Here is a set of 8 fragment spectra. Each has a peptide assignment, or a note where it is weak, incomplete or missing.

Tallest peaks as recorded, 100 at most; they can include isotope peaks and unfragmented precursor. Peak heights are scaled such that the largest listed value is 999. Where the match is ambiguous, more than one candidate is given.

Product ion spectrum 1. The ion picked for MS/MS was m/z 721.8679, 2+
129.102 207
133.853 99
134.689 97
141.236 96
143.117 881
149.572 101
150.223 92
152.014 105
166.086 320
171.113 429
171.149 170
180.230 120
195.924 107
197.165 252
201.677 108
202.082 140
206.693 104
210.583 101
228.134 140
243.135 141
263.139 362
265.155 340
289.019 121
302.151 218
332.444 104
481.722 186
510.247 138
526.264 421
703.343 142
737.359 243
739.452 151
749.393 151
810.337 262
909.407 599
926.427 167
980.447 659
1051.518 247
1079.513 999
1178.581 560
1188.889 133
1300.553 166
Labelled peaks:
y1	166.086
y2	265.155
b2	171.113
b3	228.134
b10	980.447
b11	1079.513
b12	1178.581
b10-H2O²⁺	481.722
a2	143.117
a11	1051.518
int LE	243.135
ID: GLGDSGLEHNVVVF (90%)

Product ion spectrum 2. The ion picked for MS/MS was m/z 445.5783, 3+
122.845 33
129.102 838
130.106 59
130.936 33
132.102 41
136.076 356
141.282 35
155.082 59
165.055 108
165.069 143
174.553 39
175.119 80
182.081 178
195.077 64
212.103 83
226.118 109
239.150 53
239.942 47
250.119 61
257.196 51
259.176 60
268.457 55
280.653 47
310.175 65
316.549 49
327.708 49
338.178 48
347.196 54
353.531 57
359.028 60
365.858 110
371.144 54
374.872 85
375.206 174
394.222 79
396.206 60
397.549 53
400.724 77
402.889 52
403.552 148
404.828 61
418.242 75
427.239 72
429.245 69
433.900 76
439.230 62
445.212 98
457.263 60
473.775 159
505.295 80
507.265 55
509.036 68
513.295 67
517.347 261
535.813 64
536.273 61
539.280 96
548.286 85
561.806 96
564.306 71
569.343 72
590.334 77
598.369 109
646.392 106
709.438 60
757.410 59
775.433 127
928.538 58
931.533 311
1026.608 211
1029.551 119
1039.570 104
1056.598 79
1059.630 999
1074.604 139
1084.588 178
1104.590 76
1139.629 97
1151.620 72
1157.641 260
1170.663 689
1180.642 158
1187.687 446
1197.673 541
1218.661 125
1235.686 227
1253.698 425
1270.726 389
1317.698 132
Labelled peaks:
y1	132.102
y4	517.347
y4²⁺	259.176
y5	646.392
y6	775.433
y7	931.533
y8	1059.630
y9	1187.687
b4²⁺	280.653
y7-H2O²⁺	457.263
y9-NH3	1170.663
b2-CH4SO	212.103
b9-CH4SO	1139.629
ID: M(ox)QKREETRKL (99%)

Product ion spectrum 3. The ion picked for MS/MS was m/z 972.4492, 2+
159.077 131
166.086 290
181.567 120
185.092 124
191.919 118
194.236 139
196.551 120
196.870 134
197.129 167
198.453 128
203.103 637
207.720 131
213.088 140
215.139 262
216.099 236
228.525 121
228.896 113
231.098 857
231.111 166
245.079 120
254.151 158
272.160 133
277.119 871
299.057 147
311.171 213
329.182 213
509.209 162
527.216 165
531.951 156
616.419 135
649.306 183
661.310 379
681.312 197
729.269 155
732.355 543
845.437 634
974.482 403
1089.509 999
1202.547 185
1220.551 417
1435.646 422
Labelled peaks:
y1	166.086
b7	661.310
b8	732.355
b9	845.437
b10	974.482
b11	1089.509
b12	1220.551
b15	1435.646
y2-H2O	277.119
b12-H2O	1202.547
int GT	159.077
int TT-H2O	185.092
int LT-H2O	197.129
int TT	203.103
int TE-H2O	213.088
int LT	215.139
int GGT	216.099
int TE	231.098
int ED	245.079
int GLT-H2O	254.151
int GLT	272.160
int TGGL	329.182
ID: KGGTTSEALEDMTGGLTEF (90%)

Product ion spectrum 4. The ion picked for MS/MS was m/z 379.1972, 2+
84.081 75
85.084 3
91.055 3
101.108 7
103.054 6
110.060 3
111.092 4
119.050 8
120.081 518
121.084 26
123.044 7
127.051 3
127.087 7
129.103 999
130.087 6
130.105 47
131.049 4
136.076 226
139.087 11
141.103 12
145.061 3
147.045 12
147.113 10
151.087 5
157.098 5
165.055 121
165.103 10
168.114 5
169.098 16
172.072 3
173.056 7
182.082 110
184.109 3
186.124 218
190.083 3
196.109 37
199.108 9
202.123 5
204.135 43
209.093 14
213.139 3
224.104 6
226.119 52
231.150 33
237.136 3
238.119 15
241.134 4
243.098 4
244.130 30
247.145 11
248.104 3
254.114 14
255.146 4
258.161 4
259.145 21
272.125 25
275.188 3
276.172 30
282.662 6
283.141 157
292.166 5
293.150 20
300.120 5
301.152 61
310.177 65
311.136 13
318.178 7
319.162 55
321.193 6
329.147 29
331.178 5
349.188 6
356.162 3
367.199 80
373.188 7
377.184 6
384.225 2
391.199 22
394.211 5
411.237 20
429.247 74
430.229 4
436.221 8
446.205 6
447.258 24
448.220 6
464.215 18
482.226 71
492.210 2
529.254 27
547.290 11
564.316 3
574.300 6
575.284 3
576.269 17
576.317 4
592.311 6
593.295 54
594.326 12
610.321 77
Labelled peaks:
y1	182.082
y2	310.177
y3	367.199
b3	244.130
b4	391.199
b5	448.220
b6	576.317
y2-H2O	292.166
y2-NH3	293.150
y3-H2O	349.188
b2-H2O	169.098
b3-H2O	226.119
b4-H2O	373.188
imm(K-NH3)	84.081
imm(K)	101.108
imm(F)	120.081
imm(Y)	136.076
imm(K-NH3) 13C	85.084
imm(F) 13C	121.084
ID: SVGFGKY (65%); FKYGVGS (10%)
Another sequence also explains some of the peaks.

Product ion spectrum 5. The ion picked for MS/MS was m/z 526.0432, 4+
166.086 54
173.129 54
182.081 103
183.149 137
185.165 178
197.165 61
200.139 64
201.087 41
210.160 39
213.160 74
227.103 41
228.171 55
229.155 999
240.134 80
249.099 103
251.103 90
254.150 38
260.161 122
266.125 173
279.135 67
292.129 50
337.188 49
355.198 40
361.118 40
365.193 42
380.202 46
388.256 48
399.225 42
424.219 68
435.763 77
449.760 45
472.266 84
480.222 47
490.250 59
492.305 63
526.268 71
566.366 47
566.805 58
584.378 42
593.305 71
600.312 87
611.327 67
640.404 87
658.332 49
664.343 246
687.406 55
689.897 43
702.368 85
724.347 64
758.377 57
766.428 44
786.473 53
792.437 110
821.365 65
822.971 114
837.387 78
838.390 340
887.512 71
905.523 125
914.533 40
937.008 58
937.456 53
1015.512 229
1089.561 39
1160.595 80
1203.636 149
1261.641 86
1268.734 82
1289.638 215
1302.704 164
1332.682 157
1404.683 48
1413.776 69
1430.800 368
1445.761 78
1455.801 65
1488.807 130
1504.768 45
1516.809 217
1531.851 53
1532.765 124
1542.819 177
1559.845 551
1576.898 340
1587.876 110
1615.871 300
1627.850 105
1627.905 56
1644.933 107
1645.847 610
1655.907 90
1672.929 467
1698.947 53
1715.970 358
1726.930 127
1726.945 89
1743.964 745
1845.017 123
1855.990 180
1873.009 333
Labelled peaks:
y2	229.155
b2	228.171
b5	584.378
b12	1430.800
b13	1559.845
b14	1672.929
b15	1743.964
b16	1873.009
b16²⁺	937.008
b2-H2O	210.160
b5-H2O	566.366
b12-NH3	1413.776
b13-NH3	1542.819
b14-NH3	1655.907
b15-NH3	1726.930
b16-NH3	1855.990
a13	1531.851
a14	1644.933
a15	1715.970
a16	1845.017
ID: KVIKDAHRRNPDELAEPL (90%)

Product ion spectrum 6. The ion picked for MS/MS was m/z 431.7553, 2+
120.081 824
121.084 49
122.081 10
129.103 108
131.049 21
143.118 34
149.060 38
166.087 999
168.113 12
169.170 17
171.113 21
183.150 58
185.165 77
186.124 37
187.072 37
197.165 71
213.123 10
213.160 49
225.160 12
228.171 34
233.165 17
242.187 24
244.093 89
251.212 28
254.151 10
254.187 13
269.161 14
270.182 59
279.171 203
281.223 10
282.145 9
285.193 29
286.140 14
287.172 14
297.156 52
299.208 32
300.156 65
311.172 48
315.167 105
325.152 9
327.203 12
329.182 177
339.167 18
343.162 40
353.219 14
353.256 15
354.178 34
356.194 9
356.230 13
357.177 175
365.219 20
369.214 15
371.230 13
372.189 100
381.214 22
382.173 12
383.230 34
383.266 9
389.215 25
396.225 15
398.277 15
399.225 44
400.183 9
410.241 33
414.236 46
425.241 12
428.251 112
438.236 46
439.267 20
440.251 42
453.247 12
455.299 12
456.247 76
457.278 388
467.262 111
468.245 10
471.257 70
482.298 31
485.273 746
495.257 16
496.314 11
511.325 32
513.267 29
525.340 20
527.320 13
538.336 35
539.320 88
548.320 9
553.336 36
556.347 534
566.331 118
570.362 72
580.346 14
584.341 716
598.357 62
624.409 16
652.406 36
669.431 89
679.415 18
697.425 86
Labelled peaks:
y1	166.087
y2	279.171
b2	186.124
b3	315.167
b4	372.189
b5	485.273
b6	584.341
b7	697.425
b2-H2O	168.113
b3-H2O	297.156
b4-H2O	354.178
b5-H2O	467.262
b5-NH3	468.245
b6-H2O	566.331
b7-H2O	679.415
a3	287.172
a5	457.278
a6	556.347
a7	669.431
int GI-CO	143.118
int GI	171.113
int IV-CO	185.165
int GE	187.072
int IV	213.160
int GEG	244.093
int GIV	270.182
int EGI-H2O	282.145
int EGI	300.156
int GEGI	357.177
int GIVL	383.266
int EGIV	399.225
imm(F)	120.081
imm(F) 13C	121.084
ID: KGEGIVLF (95%)

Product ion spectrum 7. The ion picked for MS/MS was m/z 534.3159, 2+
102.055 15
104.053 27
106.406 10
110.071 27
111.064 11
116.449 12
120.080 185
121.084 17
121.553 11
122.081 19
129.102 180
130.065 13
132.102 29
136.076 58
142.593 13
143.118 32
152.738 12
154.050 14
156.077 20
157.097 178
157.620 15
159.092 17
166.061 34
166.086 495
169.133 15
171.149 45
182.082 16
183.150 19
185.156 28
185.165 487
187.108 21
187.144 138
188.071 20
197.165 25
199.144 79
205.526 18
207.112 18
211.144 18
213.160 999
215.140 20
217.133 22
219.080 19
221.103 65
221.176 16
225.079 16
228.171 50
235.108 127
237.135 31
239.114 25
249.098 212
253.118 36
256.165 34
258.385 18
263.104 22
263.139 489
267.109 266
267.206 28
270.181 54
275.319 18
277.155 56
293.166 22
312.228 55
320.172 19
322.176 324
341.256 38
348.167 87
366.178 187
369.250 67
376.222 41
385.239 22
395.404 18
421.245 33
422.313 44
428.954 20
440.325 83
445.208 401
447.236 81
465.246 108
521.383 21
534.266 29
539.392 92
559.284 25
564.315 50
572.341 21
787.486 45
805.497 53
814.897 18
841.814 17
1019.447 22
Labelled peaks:
y1	166.086
y2	263.139
y3	376.222
b2	267.109
b3	366.178
b4	465.246
b5	564.315
b7	805.497
b2-H2O	249.098
b3-H2O	348.167
b4-H2O	447.236
b7-H2O	787.486
a1	102.055
a2	239.114
int VKL	341.256
int VVKL	440.325
imm(H)	110.071
imm(F)	120.080
imm(F) 13C	121.084
ID: EHVVVKLPF (98%)

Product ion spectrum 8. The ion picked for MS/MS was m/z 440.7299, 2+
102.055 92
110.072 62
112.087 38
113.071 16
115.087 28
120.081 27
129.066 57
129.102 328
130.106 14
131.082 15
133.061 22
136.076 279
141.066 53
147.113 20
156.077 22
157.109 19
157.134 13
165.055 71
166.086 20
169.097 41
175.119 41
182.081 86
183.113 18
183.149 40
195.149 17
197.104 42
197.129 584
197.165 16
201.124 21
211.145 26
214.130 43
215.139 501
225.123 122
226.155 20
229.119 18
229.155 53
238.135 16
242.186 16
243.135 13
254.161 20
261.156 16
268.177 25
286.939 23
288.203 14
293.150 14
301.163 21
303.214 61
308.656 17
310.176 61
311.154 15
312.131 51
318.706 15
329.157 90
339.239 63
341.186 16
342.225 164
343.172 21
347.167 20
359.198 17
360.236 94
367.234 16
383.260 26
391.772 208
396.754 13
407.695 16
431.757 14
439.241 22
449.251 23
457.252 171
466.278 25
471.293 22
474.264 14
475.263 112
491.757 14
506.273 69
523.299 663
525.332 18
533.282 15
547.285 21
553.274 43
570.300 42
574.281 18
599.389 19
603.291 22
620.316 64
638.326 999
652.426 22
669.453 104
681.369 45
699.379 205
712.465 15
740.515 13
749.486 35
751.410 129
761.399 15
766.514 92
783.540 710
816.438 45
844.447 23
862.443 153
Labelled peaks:
y1	182.081
y2	310.176
y3	466.278
y4	523.299
y5	638.326
y6	751.410
b2	243.135
b6	699.379
y2-NH3	293.150
y3-NH3	449.251
y4-NH3	506.273
y5-H2O	620.316
y5-NH3²⁺	311.154
b2-H2O	225.123
b5-H2O	553.274
b6-H2O	681.369
b6-H2O²⁺	341.186
a1	102.055
a2	215.139
int LD-CO	201.124
int GR	214.130
int LD	229.119
int DGR	329.157
int GRK	342.225
int DGRK	457.252
imm(R-NH3)	112.087
imm(Y)	136.076
ID: ELDGRKY (98%)

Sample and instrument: The sample analysed here came from Caenorhabditis elegans. Proteins were proteolysed with chymotrypsin.